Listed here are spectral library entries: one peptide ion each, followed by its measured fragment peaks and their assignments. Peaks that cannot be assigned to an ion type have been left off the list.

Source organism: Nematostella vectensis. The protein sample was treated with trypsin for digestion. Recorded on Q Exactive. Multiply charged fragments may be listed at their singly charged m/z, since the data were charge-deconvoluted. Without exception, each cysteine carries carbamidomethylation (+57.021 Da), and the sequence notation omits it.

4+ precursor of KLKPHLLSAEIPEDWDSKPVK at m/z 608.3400
- 169.134 | 5 internal-PV-CO,
- 197.128 | 5 internal-PV,
- 199.108 | 8 internal-PE-CO,
- 201.123 | 5 internal-LS,
- 216.134 | 5 internal-SK,
- 227.103 | 10 internal-PE,
- 235.118 | 6 internal-PH,
- 288.119 | 11 internal-SAE,
- 342.129 | 24 internal-PED,
- 343.234 | 18 y3,
- 350.729 | 6 b6-NH3^2+,
- 401.202 | 6 internal-LSAE,
- 494.822 | 7 b9^2+,
- 558.363 | 12 y5,
- 643.236 | 7 internal-PEDWD,
- 673.387 | 21 y6,
- 689.479 | 6 a6,
- 717.475 | 7 b6,
- 802.568 | 6 a7,
- 830.565 | 12 b7,
- 842.439 | 5 y7-NH3,
- 859.472 | 18 y7,
- 917.589 | 5 b8,
- 974.493 | 31 y8,
- 1089.680 | 5 a10,
- 1100.645 | 15 b10-NH3,
- 1103.524 | 9 y9,
- 1117.672 | 84 b10,
- 1182.577 | 7 y10-H2O,
- 1200.586 | 100 y10,
- 1202.763 | 14 a11,
- 1230.759 | 45 b11,
- 1313.674 | 5 y11,
- 1571.873 | 7 b14
ID confidence: almost certain, 99%

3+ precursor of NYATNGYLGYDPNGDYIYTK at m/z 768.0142
- 193.097 | 15 internal-GY-CO,
- 212.103 | 9 internal-PN,
- 221.092 | 10 internal-GY,
- 248.161 | 8 y2,
- 250.119 | 16 a2,
- 278.114 | 11 b2,
- 279.095 | 6 internal-YD,
- 336.118 | 9 internal-GYD,
- 349.150 | 9 b3,
- 384.151 | 8 internal-DPNG,
- 411.224 | 18 y3,
- 449.203 | 10 internal-LGYD,
- 524.309 | 5 y4,
- 547.213 | 5 b5-NH3,
- 604.234 | 5 b6-NH3,
- 621.260 | 5 b6,
- 660.297 | 6 internal-PNGDYI,
- 687.370 | 11 y5,
- 784.327 | 7 b7,
- 802.396 | 4 y6,
- 859.416 | 19 y7,
- 880.388 | 3 b8-NH3,
- 973.465 | 17 y8,
- 1052.506 | 6 y9-H2O,
- 1053.494 | 11 y9-NH3,
- 1070.515 | 100 y9,
- 1185.543 | 19 y10,
- 1405.619 | 8 y12
ID confidence: almost certain, 99%

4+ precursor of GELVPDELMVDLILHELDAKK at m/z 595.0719
- 185.092 | 9 internal-PD-CO,
- 187.071 | 49 b2,
- 199.180 | 11 internal-LI-CO,
- 201.123 | 24 internal-DL-CO,
- 213.087 | 33 internal-PD,
- 227.175 | 8 internal-LI,
- 229.118 | 11 internal-DL,
- 243.133 | 5 internal-EL,
- 245.077 | 4 internal-DE,
- 272.161 | 14 a3,
- 275.208 | 9 y2,
- 300.155 | 70 b3,
- 328.186 | 11 internal-VDL,
- 342.129 | 55 internal-PDE,
- 342.200 | 14 internal-ELV,
- 346.143 | 12 internal-MVD,
- 346.246 | 22 y3,
- 358.160 | 9 internal-DEL,
- 371.229 | 10 a4,
- 399.224 | 21 b4,
- 420.732 | 8 y7^2+,
- 455.215 | 24 internal-PDEL,
- 461.273 | 9 y4,
- 574.355 | 5 y5,
- 586.254 | 10 internal-PDELM,
- 647.871 | 39 y11^2+,
- 697.409 | 37 y12^2+,
- 703.398 | 15 y6,
- 740.342 | 19 b7,
- 840.452 | 47 y7,
- 853.432 | 9 b8,
- 953.542 | 16 y8,
- 1066.620 | 5 y9,
- 1179.710 | 25 y10,
- 1294.742 | 7 y11,
- 1524.844 | 69 y13,
- 1637.921 | 26 y14,
- 1766.969 | 19 y15,
- 1881.997 | 33 y16,
- 1979.053 | 100 y17
ID confidence: almost certain, 99%

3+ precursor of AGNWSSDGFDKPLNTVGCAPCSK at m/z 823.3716
- 201.124 | 8 internal-TV,
- 234.145 | 9 y2,
- 243.109 | 52 b3,
- 244.129 | 8 internal-DK,
- 258.090 | 13 internal-PC,
- 325.187 | 7 internal-PLN,
- 401.193 | 34 a4,
- 429.189 | 12 b4,
- 491.228 | 93 y4,
- 499.192 | 13 b5-NH3,
- 516.219 | 8 b5,
- 562.266 | 24 y5,
- 652.306 | 8 y12^2+,
- 722.294 | 16 y6,
- 779.316 | 100 y7,
- 878.382 | 33 y8,
- 933.421 | 16 y17^2+,
- 979.435 | 25 y9,
- 1093.477 | 25 y10,
- 1104.501 | 8 y20-H2O^2+,
- 1113.501 | 19 y20^2+,
- 1303.611 | 84 y12,
- 1431.703 | 20 y13,
- 1546.744 | 13 y14,
- 1750.826 | 31 y16,
- 1952.879 | 66 y18,
- 2021.903 | 36 y19-H2O
ID confidence: almost certain, 99%

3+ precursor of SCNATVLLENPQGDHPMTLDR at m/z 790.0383
- 175.119 | 13 y1,
- 186.087 | 3 internal-NA,
- 199.180 | 4 internal-LL-CO,
- 201.123 | 4 internal-TV,
- 213.159 | 3 internal-VL,
- 220.075 | 4 a2,
- 226.118 | 4 internal-PQ,
- 227.175 | 5 internal-LL,
- 248.070 | 29 b2,
- 290.146 | 3 y2,
- 314.206 | 5 internal-TVL,
- 346.118 | 3 internal-CNA,
- 357.177 | 4 internal-LEN,
- 362.113 | 10 b3,
- 398.165 | 6 internal-PQGD,
- 403.231 | 3 y3,
- 405.155 | 2 a4,
- 433.150 | 17 b4,
- 470.260 | 3 internal-LLEN,
- 504.278 | 4 y4,
- 516.188 | 7 b5-H2O,
- 534.197 | 3 b5,
- 535.225 | 3 internal-PQGDH,
- 615.253 | 14 b6-H2O,
- 624.794 | 4 y11-H2O^2+,
- 728.337 | 3 b7-H2O,
- 732.372 | 36 y6,
- 868.424 | 74 y15^2+,
- 1041.476 | 14 y9,
- 1266.587 | 100 y11,
- 1362.617 | 7 y12-H2O,
- 1380.632 | 41 y12,
- 1491.656 | 19 y13-H2O,
- 1509.672 | 35 y13,
- 1622.755 | 48 y14,
- 1718.817 | 9 y15-NH3,
- 1834.910 | 25 y16,
- 1918.939 | 5 y17-NH3,
- 1935.958 | 26 y17,
- 1988.973 | 2 y18-H2O,
- 2006.988 | 13 y18,
- 2103.023 | 3 y19-H2O,
- 2121.036 | 14 y19
ID confidence: almost certain, 99%

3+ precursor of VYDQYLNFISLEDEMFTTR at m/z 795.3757
- 175.119 | 38 y1,
- 263.138 | 23 b2,
- 378.168 | 30 b3,
- 445.190 | 17 internal-SLED,
- 524.280 | 37 y4,
- 655.317 | 54 y5,
- 784.368 | 24 y6,
- 899.389 | 27 y7,
- 1028.432 | 31 y8,
- 1141.502 | 22 y9,
- 1228.552 | 100 y10
ID confidence: almost certain, 99%